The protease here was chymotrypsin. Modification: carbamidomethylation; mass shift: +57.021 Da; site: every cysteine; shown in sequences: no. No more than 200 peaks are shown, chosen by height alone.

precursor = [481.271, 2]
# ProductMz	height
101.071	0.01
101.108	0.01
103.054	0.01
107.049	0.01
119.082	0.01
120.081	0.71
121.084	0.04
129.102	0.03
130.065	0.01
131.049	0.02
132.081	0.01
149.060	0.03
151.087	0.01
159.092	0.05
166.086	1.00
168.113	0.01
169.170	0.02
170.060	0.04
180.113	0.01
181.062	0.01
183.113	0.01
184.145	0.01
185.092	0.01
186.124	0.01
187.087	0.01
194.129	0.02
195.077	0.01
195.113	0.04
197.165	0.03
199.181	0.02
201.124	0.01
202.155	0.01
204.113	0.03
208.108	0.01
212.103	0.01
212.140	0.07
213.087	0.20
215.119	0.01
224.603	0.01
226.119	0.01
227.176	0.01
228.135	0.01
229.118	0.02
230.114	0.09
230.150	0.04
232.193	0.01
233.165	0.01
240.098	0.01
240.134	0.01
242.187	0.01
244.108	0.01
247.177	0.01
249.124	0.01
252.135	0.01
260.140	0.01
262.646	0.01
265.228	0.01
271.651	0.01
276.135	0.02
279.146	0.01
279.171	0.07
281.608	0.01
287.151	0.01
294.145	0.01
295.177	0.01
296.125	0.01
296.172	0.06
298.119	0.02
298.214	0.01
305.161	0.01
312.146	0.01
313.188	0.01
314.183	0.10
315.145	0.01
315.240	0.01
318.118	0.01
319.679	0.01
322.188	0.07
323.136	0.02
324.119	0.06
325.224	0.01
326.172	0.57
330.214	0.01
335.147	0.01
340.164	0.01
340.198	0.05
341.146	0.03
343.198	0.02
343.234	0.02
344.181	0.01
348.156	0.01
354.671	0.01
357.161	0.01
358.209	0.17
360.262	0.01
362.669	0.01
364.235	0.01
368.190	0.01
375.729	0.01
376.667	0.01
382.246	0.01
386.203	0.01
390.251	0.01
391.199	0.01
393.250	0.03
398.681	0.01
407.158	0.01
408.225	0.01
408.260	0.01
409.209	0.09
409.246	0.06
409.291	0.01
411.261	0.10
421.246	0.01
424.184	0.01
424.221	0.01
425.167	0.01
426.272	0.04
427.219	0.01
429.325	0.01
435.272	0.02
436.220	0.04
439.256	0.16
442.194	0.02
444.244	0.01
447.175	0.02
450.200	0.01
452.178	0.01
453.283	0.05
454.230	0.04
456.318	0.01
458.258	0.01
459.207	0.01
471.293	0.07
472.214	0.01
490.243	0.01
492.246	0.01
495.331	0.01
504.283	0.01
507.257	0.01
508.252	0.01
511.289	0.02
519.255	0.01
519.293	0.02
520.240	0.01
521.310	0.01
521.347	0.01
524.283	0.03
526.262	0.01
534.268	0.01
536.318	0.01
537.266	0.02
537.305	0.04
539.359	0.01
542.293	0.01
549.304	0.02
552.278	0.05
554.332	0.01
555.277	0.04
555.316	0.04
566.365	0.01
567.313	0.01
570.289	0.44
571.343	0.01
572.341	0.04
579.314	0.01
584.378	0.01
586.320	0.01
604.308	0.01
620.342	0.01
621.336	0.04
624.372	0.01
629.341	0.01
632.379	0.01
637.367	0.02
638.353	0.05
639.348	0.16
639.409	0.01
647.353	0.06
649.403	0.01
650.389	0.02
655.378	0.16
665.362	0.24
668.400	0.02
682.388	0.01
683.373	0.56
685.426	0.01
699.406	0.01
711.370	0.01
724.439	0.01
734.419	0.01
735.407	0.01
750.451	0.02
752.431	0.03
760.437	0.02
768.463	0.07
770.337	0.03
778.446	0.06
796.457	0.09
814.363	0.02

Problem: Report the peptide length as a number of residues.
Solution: 8 residues in total.

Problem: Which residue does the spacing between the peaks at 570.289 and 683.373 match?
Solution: That is a gap of 113.084, so it matches leucine or isoleucine (L/I) (residue mass 113.084).

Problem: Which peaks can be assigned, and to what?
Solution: imm(Q) (101.071) | a1 (101.108) | imm(F) (120.081) | imm(F) iso1 (121.084) | y1 (166.086) | int. PD-CO (185.092) | int. LI-CO (199.181) | int. DL-CO (201.124) | a2 (202.155) | int. TQ-H2O (212.103) | b2-H2O (212.140) | int. PD (213.087) | int. QP (226.119) | int. LI (227.176) | b4^2 (228.135) | int. DL (229.118) | int. TQ (230.114) | b2 (230.150) | y2 (279.171) | int. PDL (326.172) | a3 (330.214) | b3-H2O (340.198) | int. QPD (341.146) | b3 (358.209) | int. PDLI (439.256) | int. TQPD (442.194) | int. QPDL (454.230) | a5 (542.293) | b5-H2O (552.278) | b5 (570.289) | y5-H2O (586.320) | a6 (655.378) | b6-H2O (665.362) | b6 (683.373) | a7 (768.463) | b7-H2O (778.446) | b7 (796.457)

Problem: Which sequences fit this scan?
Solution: KTQPDLIF
Estimated confidence: 0.99